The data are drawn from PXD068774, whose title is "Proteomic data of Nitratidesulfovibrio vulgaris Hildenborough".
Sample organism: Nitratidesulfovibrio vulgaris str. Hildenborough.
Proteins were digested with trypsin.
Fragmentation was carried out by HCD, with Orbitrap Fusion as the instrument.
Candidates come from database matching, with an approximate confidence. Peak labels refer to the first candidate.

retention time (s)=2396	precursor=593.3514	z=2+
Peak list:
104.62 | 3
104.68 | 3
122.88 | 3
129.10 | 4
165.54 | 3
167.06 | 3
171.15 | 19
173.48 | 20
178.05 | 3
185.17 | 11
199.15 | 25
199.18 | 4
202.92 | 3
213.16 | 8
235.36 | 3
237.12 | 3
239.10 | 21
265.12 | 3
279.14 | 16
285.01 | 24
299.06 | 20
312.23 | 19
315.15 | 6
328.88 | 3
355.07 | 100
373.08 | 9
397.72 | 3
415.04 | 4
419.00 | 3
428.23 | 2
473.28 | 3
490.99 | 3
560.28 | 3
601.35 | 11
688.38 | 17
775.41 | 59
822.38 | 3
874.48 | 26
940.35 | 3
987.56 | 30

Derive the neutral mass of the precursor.
1184.688 Da, which is the difference m/z − 1.00728 multiplied by 2.

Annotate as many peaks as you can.
473.28 → y5
601.35 → y7 +GA
688.38 → y8 +S
775.41 → y9 +S
874.48 → y10 +V
987.56 → y11 +L
199.15 → b2 +VV
312.23 → b3 +L
171.15 → a2
185.17 → int. VL-CO
213.16 → int. VL

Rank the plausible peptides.
VVLVSSGAVAAGR
Estimated confidence: secure
Competing matches: none found

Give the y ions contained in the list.
y5, y7, y8, y9, y10 and y11.

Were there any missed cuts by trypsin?
The peptide contains none.